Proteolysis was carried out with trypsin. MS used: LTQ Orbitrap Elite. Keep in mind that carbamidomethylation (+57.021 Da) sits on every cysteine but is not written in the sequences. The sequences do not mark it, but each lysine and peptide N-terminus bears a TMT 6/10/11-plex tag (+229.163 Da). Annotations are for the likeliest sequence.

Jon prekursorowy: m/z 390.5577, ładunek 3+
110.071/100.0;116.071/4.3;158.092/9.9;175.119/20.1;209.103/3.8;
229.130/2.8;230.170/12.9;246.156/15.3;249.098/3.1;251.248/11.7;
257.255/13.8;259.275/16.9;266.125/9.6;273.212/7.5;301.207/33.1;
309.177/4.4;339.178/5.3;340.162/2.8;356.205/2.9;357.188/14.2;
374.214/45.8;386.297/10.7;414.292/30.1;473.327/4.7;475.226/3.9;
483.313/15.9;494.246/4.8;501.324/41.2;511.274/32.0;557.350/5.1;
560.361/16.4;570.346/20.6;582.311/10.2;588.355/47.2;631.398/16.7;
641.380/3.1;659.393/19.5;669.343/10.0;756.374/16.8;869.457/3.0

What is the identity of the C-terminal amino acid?
Arginine (R)

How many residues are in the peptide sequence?
Number of residues: 9.

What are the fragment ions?
imm(H) at 110.071; y1-NH3 at 158.092; y1 at 175.119; internal AH at 209.103; y2-NH3 at 229.130; tag ion at 230.170; y2 at 246.156; internal HQ at 266.125; a1 at 273.212; b1 at 301.207; y3-H2O at 356.205; y3-NH3 at 357.188; y3 at 374.214; a2 at 386.297; b2 at 414.292; a3 at 473.327; b3-H2O at 483.313; y4-NH3 at 494.246; b3 at 501.324; y4 at 511.274; a4 at 560.361; b4-H2O at 570.346; y5 at 582.311; b4 at 588.355; a5 at 631.398; b5-H2O at 641.380; b5 at 659.393; y6 at 669.343; y7 at 756.374; y8 at 869.457

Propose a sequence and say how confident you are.
- ALSSAHQAR 99%

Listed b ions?
b1, b2, b3, b4 and b5.

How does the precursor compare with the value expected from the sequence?
Error -0.2 ppm vs. calculated m/z 390.5578.